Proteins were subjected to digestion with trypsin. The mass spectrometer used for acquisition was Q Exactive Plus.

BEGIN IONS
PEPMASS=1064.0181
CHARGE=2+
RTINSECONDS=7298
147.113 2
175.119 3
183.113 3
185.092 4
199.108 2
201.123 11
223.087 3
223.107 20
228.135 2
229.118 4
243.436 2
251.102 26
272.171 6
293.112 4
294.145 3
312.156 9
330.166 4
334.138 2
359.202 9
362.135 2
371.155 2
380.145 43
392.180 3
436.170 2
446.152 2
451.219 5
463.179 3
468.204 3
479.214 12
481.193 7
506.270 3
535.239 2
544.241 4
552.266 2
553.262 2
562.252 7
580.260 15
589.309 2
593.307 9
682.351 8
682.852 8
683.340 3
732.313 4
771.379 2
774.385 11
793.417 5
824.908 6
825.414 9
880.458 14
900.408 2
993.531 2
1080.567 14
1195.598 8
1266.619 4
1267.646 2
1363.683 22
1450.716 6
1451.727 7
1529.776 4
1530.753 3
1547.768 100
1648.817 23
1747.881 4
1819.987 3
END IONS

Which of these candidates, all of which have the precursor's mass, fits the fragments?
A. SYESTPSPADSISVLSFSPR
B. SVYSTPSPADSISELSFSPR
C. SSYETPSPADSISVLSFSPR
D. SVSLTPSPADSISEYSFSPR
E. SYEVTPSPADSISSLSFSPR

E. For the b and y ions, the match counts are 8 for A, 5 for B, 5 for C, 5 for D and 23 for E.

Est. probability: 99%
Fragment annotation:
* 175.119 = y1
* 183.113 = int(VT-H2O)
* 185.092 = int(PS)
* 199.108 = int(TP)
* 201.123 = int(VT)
* 223.107 = a2
* 229.118 = int(EV)
* 251.102 = b2
* 272.171 = y2
* 293.112 = int(YE)
* 312.156 = int(EVT-H2O)
* 330.166 = int(EVT)
* 359.202 = y3
* 362.135 = b3-H2O
* 371.155 = int(SPAD)
* 380.145 = b3
* 392.180 = int(YEV)
* 451.219 = a4
* 479.214 = b4
* 506.270 = y4
* 552.266 = a5
* 562.252 = b5-H2O
* 580.260 = b5
* 593.307 = y5
* 682.351 = y13^2
* 682.852 = y13^2 M+1
* 774.385 = y15^2
* 793.417 = y7
* 824.908 = y16^2
* 825.414 = y16^2 M+1
* 880.458 = y8
* 993.531 = y9
* 1080.567 = y10
* 1195.598 = y11
* 1266.619 = y12
* 1363.683 = y13
* 1450.716 = y14
* 1451.727 = y14 M+1
* 1529.776 = y15-H2O
* 1530.753 = y15-NH3
* 1547.768 = y15
* 1648.817 = y16
* 1747.881 = y17